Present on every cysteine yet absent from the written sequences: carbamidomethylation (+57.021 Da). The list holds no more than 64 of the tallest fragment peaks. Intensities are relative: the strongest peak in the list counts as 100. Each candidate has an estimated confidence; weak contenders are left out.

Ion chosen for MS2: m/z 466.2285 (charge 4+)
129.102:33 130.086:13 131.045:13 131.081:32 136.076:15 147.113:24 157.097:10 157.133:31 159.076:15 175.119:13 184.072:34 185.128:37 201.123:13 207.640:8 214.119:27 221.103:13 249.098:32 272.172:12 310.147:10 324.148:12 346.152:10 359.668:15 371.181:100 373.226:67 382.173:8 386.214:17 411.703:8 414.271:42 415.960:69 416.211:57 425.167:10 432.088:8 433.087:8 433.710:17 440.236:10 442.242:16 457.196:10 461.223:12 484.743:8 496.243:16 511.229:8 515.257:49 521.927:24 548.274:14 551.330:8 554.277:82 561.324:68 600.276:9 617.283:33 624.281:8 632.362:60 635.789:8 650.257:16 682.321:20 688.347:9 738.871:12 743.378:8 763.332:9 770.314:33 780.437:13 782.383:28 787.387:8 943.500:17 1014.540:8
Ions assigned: y15^3 (554.277), y15^4 (415.960), y15^4 iso1 (416.211), y4 (414.271), b2-18 (184.072), y1-18 (129.102), y14^2 (782.383), y14^3 (521.927), y1 (147.113), y8 (943.500), Imm-Y (136.076), y1-17 (130.086), b1 (131.045), y7 (780.437), y13^2 (738.871), y12^2 (688.347), y5 (551.330), y9 (1014.540), y4^2 (207.640)
Proposed peptide: [+43.0058]-SAPSTHSHAYTQHPGIK
Conf.: 99%
Calculated mass: 1860.8867 Da; Backbone bonds with an ion: 11 of 16; Protein: Zinc finger protein 532 (ZNF532, Q9HCE3); Location: 881-897; Species: Homo sapiens; Residues the ladder does not order: H6-H8, T11-Q12, P14-I16

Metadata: Sample source (organism): Homo sapiens. Conditions of this sample: strain: U2OS; treatment: hydroxyurea; time: 24 h; extract: His10-SUMO-2 conjugate purification (denaturing). Cleaved with trypsin. Which fragmentation method? HCD.